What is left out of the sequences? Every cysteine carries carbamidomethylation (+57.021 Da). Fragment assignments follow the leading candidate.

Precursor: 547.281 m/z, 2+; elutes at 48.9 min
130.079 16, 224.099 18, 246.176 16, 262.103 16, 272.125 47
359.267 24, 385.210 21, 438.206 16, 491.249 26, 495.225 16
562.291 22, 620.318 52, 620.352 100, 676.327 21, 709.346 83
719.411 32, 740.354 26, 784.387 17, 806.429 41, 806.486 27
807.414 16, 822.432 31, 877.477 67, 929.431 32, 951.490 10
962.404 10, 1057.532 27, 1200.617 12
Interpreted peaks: 491.249 is y5+, 562.291 is y6+, 709.346 is y7+, 822.432 is y8+, 951.490 is y9+, 272.125 is b3+, 385.210 is b4+, 929.431 is b10-H2O+
Proposed peptides:
- AAEIFATDGAK	99%
Molecular formula: C48H76N12O17
Monoisotopic mass: 1092.5451 Da
Matched intensity: 32%
Bonds covered: 5 of 10
Protein match: Anoctamin (D915_000900, A0A4E0S3V9)
Position in protein: 735-745
Organism: Fasciola hepatica

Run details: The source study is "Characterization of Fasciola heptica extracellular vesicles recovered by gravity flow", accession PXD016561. Taxon: Fasciola hepatica. The study characterises the protein cargo of extracellular vesicles released in vitro by adult Fasciola hepatica and isolated by a gravity flow dialysis method, comparing it with vesicles from differential centrifugation, and tests their immunomodulatory effects on murine dendritic cells. The deposited data are a shotgun proteomics identification of the gravity-flow vesicles. Conditions of this sample: material: extracellular vesicles from excretory-secretory products; time: adult stage, 5 h culture; extract: gravity flow dialysis isolation. Protein digestion was performed with trypsin.